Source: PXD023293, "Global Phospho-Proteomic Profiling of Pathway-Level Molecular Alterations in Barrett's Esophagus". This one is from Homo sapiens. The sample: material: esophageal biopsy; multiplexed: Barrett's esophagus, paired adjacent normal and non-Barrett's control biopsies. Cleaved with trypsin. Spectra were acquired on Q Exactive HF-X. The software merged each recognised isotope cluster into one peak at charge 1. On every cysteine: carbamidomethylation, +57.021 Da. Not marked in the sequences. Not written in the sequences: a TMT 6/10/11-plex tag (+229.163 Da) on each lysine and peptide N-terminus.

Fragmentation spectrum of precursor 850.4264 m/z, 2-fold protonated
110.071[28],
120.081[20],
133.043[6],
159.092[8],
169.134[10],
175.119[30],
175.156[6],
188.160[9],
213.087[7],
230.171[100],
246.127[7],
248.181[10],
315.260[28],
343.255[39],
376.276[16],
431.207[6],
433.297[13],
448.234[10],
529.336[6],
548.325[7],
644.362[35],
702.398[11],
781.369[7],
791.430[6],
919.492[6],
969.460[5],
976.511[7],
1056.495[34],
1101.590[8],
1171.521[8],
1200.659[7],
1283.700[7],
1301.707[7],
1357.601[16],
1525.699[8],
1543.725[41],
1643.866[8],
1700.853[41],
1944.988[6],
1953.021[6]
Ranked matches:
#1 LWDFQGFECIR (almost certain)
Modifications: only the fixed ones | Formula: C76[13C]4H115N18[15N]O20S | Calculated mass: 1698.8391 Da | Intensity explained: 58% | Bonds covered: 8 of 10 | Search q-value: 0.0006 | Taxon: Homo sapiens | Residues whose order the peaks leave open: F7-E8, C9-I10
Matched peaks:
230.171 → whole tag
343.255 → b1
644.362 → b3
1056.495 → y8
175.119 → y1
315.260 → a1
120.081 → F immonium
1357.601 → y10
448.234 → y3
1171.521 → y9
159.092 → W immonium
976.511 → b6
781.369 → y6
529.336 → b2
919.492 → b5
791.430 → b4
133.043 → C(cam) immonium
431.207 → y3-NH3